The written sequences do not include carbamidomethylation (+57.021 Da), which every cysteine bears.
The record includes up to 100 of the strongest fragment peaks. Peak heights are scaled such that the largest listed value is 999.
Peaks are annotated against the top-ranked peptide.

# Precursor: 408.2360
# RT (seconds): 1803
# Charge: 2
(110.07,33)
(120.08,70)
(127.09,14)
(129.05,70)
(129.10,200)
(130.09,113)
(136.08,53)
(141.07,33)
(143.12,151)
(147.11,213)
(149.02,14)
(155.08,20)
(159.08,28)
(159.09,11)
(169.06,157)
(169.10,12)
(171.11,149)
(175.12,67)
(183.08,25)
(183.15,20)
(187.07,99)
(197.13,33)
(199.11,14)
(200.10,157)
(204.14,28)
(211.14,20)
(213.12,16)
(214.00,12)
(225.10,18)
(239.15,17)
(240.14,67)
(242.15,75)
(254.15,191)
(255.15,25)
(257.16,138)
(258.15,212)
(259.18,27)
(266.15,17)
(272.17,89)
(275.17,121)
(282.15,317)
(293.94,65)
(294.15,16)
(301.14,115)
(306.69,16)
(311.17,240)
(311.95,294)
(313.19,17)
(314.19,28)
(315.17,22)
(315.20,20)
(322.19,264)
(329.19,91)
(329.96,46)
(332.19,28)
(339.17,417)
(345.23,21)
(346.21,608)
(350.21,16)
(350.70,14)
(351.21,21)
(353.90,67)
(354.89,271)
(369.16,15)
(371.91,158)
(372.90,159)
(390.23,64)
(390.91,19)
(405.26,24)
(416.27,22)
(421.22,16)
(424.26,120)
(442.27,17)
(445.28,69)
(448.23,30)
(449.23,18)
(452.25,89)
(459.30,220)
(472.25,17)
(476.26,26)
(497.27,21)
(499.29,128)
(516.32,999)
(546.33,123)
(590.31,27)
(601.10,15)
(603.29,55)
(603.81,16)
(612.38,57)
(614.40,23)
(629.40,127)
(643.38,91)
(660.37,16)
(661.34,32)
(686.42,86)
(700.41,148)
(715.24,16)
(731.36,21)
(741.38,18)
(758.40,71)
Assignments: 147.11 = y1 +K; 275.17 = y2 +Q; 346.21 = y3 +A; 459.30 = y4 +L; 516.32 = y5 +G; 629.40 = y6 +L; 315.20 = y6++; 686.42 = y7 +G; 187.07 = b2 +EG; 129.10 = y1-H2O; 130.09 = y1-NH3; 257.16 = y2-H2O; 258.15 = y2-NH3; 442.27 = y4-NH3; 499.29 = y5-NH3; 612.38 = y6-NH3; 306.69 = y6-NH3++; 169.06 = b2-H2O; 282.15 = b3-H2O; 339.17 = b4-H2O; 452.25 = b5-H2O; 159.08 = a2; 143.12 = internal-GL-CO; 171.11 = internal-GL; 200.10 = internal-AQ; 242.15 = internal-GLA; 313.19 = internal-LAQ
Proposed sequence: EGLGLAQK
ID confidence: very strong
Precursor error: +3.2 ppm; Share of listed intensity explained: 55%; Source protein: CCR4-NOT transcription complex subunit 3 (CNOT3, O75175); Organism: Homo sapiens; Observed mass: 814.457 Da; Order taken from the database: none

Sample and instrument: organism=Homo sapiens. Proteolysis was carried out with trypsin. Note that fragmentation was by HCD.